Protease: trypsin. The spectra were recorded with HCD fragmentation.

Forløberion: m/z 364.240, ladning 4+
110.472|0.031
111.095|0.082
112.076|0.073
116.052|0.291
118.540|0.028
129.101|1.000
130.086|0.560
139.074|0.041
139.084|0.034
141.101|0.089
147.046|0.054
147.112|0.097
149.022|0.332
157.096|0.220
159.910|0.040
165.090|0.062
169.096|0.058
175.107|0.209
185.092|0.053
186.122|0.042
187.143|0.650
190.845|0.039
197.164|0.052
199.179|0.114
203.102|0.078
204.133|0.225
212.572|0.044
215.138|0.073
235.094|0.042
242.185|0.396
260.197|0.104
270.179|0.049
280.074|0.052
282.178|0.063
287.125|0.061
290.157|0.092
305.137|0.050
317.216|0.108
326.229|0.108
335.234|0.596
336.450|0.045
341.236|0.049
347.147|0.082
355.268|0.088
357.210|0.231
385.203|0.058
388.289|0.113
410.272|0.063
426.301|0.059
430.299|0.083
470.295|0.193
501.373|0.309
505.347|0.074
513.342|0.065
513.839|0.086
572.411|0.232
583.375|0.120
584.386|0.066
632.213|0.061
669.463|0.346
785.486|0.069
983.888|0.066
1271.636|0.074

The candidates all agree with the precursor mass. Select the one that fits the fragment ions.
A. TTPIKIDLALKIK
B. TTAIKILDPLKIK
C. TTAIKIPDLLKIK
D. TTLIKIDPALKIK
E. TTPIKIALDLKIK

Best fit: D
Matched b and y ions per candidate: 6 for A, 5 for B, 5 for C, 10 for D and 5 for E.

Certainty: good, 90%
Interpreted peaks:
mz,ion
129.101,y1-H2O
130.086,y1-NH3
147.112,y1
175.107,a2
185.092,b2-H2O
203.102,b2
242.185,y2-H2O
260.197,y2
270.179,b5-H2O²⁺
282.178,int. PAL
335.234,y6²⁺
355.268,int. LIK
357.210,int. KID
388.289,y3
410.272,int. PALK
470.295,int. IKID
501.373,y4
513.342,y9²⁺
572.411,y5
669.463,y6
785.486,b7